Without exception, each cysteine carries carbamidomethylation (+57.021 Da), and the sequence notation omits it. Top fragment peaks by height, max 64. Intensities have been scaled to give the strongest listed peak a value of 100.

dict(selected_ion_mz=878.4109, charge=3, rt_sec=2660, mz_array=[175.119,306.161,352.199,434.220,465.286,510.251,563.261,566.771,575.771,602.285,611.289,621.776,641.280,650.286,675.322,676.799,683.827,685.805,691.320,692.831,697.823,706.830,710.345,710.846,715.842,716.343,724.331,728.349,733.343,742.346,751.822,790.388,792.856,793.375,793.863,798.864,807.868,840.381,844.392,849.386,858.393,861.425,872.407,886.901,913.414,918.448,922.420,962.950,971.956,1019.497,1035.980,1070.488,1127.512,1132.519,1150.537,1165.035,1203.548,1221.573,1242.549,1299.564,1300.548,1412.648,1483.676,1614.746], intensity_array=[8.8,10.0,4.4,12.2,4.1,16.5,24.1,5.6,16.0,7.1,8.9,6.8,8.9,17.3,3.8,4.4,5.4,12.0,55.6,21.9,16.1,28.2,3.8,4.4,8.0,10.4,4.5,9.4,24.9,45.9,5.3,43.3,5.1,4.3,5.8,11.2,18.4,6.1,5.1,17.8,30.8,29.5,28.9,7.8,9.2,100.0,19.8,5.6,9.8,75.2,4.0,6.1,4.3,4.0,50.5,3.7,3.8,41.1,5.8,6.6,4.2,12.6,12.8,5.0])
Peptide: LTHIGSGEM(ox)GAGDGLAMTGAVQEQMR (prob. 0.99)
Modified residues: oxidation on M9; Matched intensity: 87%; Cleavages seen: 17 of 25; Protein match: CDC42 small effector protein 1 (CDC42SE1, Q9NRR8); Observed mass: 2632.211 Da
Annotation: 175.12 is y_1 +R; 306.16 is y_2 +M; 434.22 is y_3 +Q; 563.26 is y_4 +E; 691.32 is y_5 +Q; 790.39 is y_6 +V; 861.43 is y_7 +A; 918.45 is y_8 +G; 1019.50 is y_9 +T; 510.25 is y_9++; 1150.54 is y_10 +M; 575.77 is y_10++; 1221.57 is y_11 +A; 611.29 is y_11++; 352.20 is b_3 +LTH; 465.29 is b_4 +I; 1070.49 is b_11; 1127.51 is b_12 +G; 1242.55 is b_13 +D; 621.78 is b_13++; 1299.56 is b_14 +G; 650.29 is b_14++; 1412.65 is b_15 +L; 706.83 is b_15++; 1483.68 is b_16 +A; 742.35 is b_16++; 807.87 is b_17++ +M; 858.39 is b_18++ +T; 886.90 is b_19++ +G; 922.42 is b_20++ +A; 971.96 is b_21++ +V; 1035.98 is b_22++ +Q; 844.39 is y_7-NH3; 1132.52 is y_10-H2O; 566.77 is y_10-H2O++; 602.29 is y_11-H2O++; 641.28 is b_14-H2O++; 697.82 is b_15-H2O++; 733.34 is b_16-H2O++; 798.86 is b_17-H2O++; 849.39 is b_18-H2O++; 913.41 is b_20-H2O++; 962.95 is b_21-H2O++; 872.41 is parent-H2O+++

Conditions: The sample is from Homo sapiens. These are HCD spectra.